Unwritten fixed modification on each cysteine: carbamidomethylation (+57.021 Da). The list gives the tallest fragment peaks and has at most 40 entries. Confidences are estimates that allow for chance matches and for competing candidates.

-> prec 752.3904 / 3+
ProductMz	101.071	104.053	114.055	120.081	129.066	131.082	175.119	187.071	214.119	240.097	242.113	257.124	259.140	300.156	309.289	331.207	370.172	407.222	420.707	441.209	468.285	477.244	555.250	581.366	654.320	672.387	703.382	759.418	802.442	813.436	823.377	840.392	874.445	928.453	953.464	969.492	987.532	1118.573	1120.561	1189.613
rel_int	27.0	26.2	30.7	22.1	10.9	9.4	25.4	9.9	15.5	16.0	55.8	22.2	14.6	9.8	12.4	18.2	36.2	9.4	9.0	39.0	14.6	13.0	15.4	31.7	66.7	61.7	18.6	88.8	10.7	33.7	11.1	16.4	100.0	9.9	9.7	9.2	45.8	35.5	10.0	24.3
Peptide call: [Acetyl]-AQQANVGELLAMLDSPMLGVR
Confidence in the match: confident, 99%
PTMs: acetylation on the N-terminus
Mass error: +1.9 ppm
Protein: Hamartin (TSC1, Q92574)
Position in protein: 2-22
Observed mass: 2254.149 Da
Order not shown by the fragments: G7-E8, P16-L18, G19-V20
Peak labels:
m/z 101.071: Q immonium
m/z 104.053: M immonium
m/z 114.055: b1+
m/z 175.119: y1+
m/z 187.071: int(GE)
m/z 214.119: a2+
m/z 242.113: b2+
m/z 257.124: int(QQ)
m/z 300.156: int(GEL)
m/z 331.207: y3+
m/z 370.172: b3+
m/z 441.209: b4+
m/z 555.250: b5+
m/z 654.320: b6+
m/z 672.387: y6+
m/z 759.418: y7+
m/z 840.392: b8+
m/z 874.445: y8+
m/z 953.464: b9+
m/z 987.532: y9+
m/z 1118.573: y10+
m/z 1120.561: b11-NH3+
m/z 1189.613: y11+

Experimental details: The sample analysed here came from Homo sapiens. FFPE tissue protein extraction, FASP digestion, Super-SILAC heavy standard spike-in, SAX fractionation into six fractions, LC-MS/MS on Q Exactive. Experimental condition: material: prostate tissue, formalin-fixed paraffin-embedded; method: Super-SILAC spike-in standard, SAX fractionation, Q Exactive; extract: whole cell protein extract, FASP digest. The peptides come from proteins digested with trypsin. The spectra were recorded with HCD fragmentation.